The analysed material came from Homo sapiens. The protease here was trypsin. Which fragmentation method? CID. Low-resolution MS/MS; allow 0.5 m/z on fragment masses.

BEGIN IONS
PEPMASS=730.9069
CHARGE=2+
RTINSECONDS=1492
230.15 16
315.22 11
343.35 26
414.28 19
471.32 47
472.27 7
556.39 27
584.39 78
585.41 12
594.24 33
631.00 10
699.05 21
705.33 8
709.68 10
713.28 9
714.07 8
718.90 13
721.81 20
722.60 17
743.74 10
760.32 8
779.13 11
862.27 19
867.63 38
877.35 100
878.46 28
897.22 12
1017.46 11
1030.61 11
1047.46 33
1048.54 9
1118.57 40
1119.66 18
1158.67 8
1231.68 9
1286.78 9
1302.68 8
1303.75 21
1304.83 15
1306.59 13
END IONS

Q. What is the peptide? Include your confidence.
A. (+229.16)-LAGLPGEYQQR
Conf.: high

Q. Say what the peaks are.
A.
877.35,y7
584.39,b4
471.32,b3
1118.57,y10
867.63,b7
1047.46,y9
594.24,y4
878.46,y7 M+1
556.39,a4
343.35,b1
721.81,precursor-H2O++
414.28,b2
1119.66,y10 M+1
585.41,b4 M+1
1030.61,b8
315.22,a1
1286.78,b10
1048.54,y9 M+1
1158.67,b9
705.33,y5-H2O
472.27,b3 M+1

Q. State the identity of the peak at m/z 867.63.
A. m/z 867.63 represents b7, namely the first 7 residues (LAGLPGE), charge 1+.

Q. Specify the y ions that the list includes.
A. y4, y7, y9 and y10.